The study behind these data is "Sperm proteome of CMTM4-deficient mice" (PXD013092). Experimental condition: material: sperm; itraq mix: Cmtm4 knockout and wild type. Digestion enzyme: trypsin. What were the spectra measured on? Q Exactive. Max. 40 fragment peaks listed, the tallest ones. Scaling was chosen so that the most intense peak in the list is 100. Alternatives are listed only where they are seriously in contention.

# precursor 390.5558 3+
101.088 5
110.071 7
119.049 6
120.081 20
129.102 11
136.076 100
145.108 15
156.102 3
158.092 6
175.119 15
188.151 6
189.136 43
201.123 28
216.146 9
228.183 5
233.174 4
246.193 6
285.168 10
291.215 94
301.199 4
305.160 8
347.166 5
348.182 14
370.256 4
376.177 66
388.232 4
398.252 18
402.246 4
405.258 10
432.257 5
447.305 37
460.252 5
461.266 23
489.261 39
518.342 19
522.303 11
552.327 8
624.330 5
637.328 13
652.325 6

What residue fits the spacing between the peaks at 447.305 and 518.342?
The interval measures 71.037 and matches alanine (A), residue mass 71.037.

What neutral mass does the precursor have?
Computed: 1168.646 Da. Method: (m/z − 1.00728) × 3.

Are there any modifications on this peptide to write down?
Modified: yes (an iTRAQ 4-plex tag on the N-terminus, carbamidomethylation on C2 and an iTRAQ 4-plex tag on K8).

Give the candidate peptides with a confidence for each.
1) (itraq4)-AC(cam)LYAGVK(itraq4)	firm, 99%

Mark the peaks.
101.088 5 ?
110.071 7 ?
119.049 6 ?
120.081 20 ?
129.102 11 ?
136.076 100 immonium Y
145.108 15 cleaved tag
156.102 3 ?
158.092 6 ?
175.119 15 ?
188.151 6 a_1
189.136 43 ?
201.123 28 ?
216.146 9 b_1
228.183 5 ?
233.174 4 ?
246.193 6 ?
285.168 10 ?
291.215 94 y_1
301.199 4 ?
305.160 8 ?
347.166 5 ?
348.182 14 a_2
370.256 4 ?
376.177 66 b_2
388.232 4 ?
398.252 18 ?
402.246 4 ?
405.258 10 ?
432.257 5 ?
447.305 37 y_3
460.252 5 ?
461.266 23 a_3
489.261 39 b_3
518.342 19 y_4
522.303 11 ?
552.327 8 ?
624.330 5 a_4
637.328 13 ?
652.325 6 b_4

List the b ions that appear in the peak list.
b1, b2, b3 and b4.

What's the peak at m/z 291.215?
m/z 291.215 is assigned as y_1, that is, the last residue (K), charge 1+.